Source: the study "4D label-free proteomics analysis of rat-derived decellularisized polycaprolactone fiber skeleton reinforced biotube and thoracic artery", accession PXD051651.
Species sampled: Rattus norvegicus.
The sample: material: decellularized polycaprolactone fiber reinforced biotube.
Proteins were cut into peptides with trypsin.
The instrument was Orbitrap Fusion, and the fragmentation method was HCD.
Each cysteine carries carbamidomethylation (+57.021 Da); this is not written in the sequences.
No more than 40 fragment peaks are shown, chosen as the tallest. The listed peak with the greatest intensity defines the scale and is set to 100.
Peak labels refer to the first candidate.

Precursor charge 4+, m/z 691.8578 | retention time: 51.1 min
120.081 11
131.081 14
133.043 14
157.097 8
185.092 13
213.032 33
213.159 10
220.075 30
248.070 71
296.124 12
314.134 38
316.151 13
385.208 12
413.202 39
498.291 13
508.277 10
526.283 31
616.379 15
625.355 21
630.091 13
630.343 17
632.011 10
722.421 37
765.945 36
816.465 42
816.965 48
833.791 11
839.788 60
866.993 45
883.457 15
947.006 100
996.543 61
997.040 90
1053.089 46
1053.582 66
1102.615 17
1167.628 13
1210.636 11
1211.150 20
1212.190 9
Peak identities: 616.38 (y11++), 722.42 (y13++), 765.95 (y14++), 816.47 (y15++), 866.99 (y16++), 947.01 (y17++), 996.54 (y18++), 1053.09 (y19++), 1102.62 (y20++), 1210.64 (y22++), 839.79 (y23+++), 630.09 (y23++++), 248.07 (b2), 220.08 (a2), 157.10 (internal PS-CO), 185.09 (internal PS), 213.16 (internal VL), 296.12 (internal PSE-H2O), 314.13 (internal PSE), 316.15 (internal SEV), 413.20 (internal PSEV), 625.36 (internal PSEVLV), 133.04 (imm. C(cam)), 630.34 (y23++++ M+1), 816.97 (y15++ M+1), 997.04 (y18++ M+1)
Top candidate: SCPSEVLVCTTSPDRPGPPTRPLLK
Estimated probability: 90%
Other candidates: none
Modified residues: only the fixed ones
Precursor mass error: -1.0 ppm
Bonds covered: 11 of 24
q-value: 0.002
From protein: Fibronectin type III domain containing 3B (Fndc3b, A0ABK0LL52)
Position in protein: 560-584
Precursor neutral mass: 2763.402 Da
Order not fixed by the main ion series: S1-C2, S4-E5, P13-D14, R15-K25